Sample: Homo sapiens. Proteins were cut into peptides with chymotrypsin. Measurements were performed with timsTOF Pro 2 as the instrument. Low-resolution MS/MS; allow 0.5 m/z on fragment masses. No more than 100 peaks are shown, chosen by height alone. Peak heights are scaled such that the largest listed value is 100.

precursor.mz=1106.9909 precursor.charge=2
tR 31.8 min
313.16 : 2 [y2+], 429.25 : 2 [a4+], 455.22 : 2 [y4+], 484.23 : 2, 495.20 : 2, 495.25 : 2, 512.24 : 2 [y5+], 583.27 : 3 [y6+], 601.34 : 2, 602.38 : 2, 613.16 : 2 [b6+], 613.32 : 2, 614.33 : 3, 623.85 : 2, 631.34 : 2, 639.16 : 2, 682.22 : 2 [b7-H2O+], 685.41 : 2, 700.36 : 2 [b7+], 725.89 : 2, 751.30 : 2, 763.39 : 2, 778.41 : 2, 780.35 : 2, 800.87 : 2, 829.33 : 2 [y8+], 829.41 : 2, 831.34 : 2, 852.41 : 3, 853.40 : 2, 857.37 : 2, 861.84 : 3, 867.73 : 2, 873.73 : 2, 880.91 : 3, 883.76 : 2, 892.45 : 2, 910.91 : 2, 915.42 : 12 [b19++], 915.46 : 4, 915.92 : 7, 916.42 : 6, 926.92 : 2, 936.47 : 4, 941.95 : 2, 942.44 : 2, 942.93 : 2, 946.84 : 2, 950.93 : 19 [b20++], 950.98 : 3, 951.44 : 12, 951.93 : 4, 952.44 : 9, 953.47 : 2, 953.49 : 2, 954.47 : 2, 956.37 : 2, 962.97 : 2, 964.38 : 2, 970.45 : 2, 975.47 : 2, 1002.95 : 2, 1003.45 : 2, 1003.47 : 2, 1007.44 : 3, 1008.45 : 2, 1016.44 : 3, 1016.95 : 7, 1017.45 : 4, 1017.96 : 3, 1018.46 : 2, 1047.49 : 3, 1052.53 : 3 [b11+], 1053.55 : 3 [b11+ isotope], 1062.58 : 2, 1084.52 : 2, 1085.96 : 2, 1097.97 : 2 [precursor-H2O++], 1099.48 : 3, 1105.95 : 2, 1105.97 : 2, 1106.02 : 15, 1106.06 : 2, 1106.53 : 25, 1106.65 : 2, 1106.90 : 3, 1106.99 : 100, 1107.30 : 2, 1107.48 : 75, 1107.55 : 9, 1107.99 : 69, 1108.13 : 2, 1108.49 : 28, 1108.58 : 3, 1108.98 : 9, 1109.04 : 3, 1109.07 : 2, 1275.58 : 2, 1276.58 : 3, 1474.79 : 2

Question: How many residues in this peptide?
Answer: 22 amino acid residues.

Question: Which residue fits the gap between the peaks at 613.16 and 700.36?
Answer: That is a gap of 87.20, so it matches serine (S) (residue mass 87.03).

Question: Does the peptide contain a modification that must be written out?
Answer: Yes, this peptide has carbamidomethylation on C14.

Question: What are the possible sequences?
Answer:
* GYVHGVSGPVVTAC(cam)DMAGAAMY (99%)

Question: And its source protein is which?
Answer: V-type proton ATPase catalytic subunit A (ATP6V1A, P38606), residues 19 to 40.

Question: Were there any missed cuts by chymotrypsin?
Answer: Missed cleavage count: 1; located after Y2.

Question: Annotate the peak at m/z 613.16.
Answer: The m/z 613.16 peak is b6+, meaning the first 6 residues (GYVHGV), charge 1+.

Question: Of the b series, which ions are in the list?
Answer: b6, b7, b11, b19 and b20.